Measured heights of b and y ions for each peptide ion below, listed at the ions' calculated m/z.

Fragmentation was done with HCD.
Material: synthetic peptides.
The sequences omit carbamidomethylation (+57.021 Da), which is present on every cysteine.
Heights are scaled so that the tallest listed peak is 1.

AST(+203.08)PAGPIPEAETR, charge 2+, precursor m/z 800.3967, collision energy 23
276.167(0.02) [y_2+]
463.203(0.01) [b_3+]
476.246(0.02) [y_4+]
569.299(1.00) [y_11++]
702.342(0.23) [y_6+]
912.479(0.14) [y_8+]
969.500(0.14) [y_9+]
1040.537(0.02) [y_10+]
1137.590(0.12) [y_11+]

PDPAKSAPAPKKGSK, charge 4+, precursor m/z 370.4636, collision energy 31
147.113(0.24) [y_1+]
213.087(1.00) [b_2+]
271.504(0.09) [y_8+++]
291.166(0.16) [y_3+]
310.140(0.15) [b_3+]
322.708(0.32) [y_6++]
334.174(0.20) [b_7++]
358.227(0.08) [y_7++]
381.177(0.19) [b_4+]
382.701(0.06) [b_8++]
406.753(0.70) [y_8++]
418.219(0.06) [b_9++]
419.261(0.39) [y_4+]
422.922(0.43) [y_13+++]
442.272(0.13) [y_9++]
461.265(0.07) [y_14+++]
485.788(0.16) [y_10++]
547.356(0.20) [y_5+]
549.835(0.16) [y_11++]
585.354(0.06) [y_12++]
623.351(0.12) [b_13++]
644.409(0.83) [y_6+]
715.446(0.16) [y_7+]
812.499(0.27) [y_8+]

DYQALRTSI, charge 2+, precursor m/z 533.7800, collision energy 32
132.102(0.06) [y_1+]
219.134(0.07) [y_2+]
279.098(0.18) [b_2+]
320.182(0.03) [y_3+]
374.193(0.01) [b_6++]
394.735(0.01) [y_7++]
407.156(0.12) [b_3+]
476.283(0.25) [y_4+]
478.193(0.08) [b_4+]
589.367(0.39) [y_5+]
660.404(1.00) [y_6+]
747.378(0.06) [b_6+]
788.462(0.66) [y_7+]
848.426(0.04) [b_7+]
935.458(0.05) [b_8+]

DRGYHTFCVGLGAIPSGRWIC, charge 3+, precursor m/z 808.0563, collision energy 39
179.048(1.00) [y_1+]
292.133(0.14) [y_2+]
315.143(0.28) [b_5++]
365.667(0.34) [b_6++]
438.213(0.09) [y_7++]
439.201(0.16) [b_7++]
492.220(0.08) [b_4+]
519.217(0.58) [b_8++]
568.751(0.07) [b_9++]
597.261(0.39) [b_10++]
629.279(0.19) [b_5+]
682.314(0.15) [b_12++]
691.334(0.07) [y_5+]
730.327(0.08) [b_6+]
778.366(0.17) [y_6+]
875.419(0.95) [y_7+]
877.395(0.22) [b_7+]
988.503(0.10) [y_8+]
1059.540(0.11) [y_9+]
1116.562(0.18) [y_10+]
1193.516(0.10) [b_10+]
1229.646(0.08) [y_11+]
1286.667(0.12) [y_12+]

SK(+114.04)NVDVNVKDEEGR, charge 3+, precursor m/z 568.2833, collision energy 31
175.119(0.02) [y_1+]
232.140(0.08) [y_2+]
330.177(0.09) [b_2+]
361.183(0.03) [y_3+]
367.177(0.07) [y_6++]
416.712(0.05) [y_7++]
444.220(0.04) [b_3+]
473.733(0.10) [y_8++]
490.226(0.07) [y_4+]
523.267(0.23) [y_9++]
580.781(0.31) [y_10++]
605.253(0.23) [y_5+]
630.315(0.23) [y_11++]
658.315(0.06) [b_5+]
687.336(1.00) [y_12++]
733.348(0.23) [y_6+]
736.355(0.03) [b_12++]
757.384(0.04) [b_6+]
808.405(0.03) [y_13++]
832.416(0.07) [y_7+]
871.427(0.06) [b_7+]
946.459(0.14) [y_8+]
970.495(0.03) [b_8+]
1045.527(0.03) [y_9+]
1160.554(0.07) [y_10+]

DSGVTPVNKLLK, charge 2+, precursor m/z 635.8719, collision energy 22
147.113(0.19) [y_1+]
203.066(0.05) [b_2+]
260.088(0.28) [b_3+]
260.197(0.11) [y_2+]
359.156(0.45) [b_4+]
373.281(0.03) [y_3+]
406.274(0.06) [y_7++]
449.735(0.02) [b_9++]
456.797(0.33) [y_8++]
460.204(0.47) [b_5+]
501.376(0.01) [y_4+]
534.842(0.42) [y_10++]
562.819(0.03) [b_11++]
578.358(0.64) [y_11++]
656.325(0.02) [b_7+]
714.487(0.02) [y_6+]
811.540(1.00) [y_7+]
898.463(0.02) [b_9+]
912.588(0.83) [y_8+]
1068.678(0.04) [y_10+]
1124.631(0.20) [b_11+]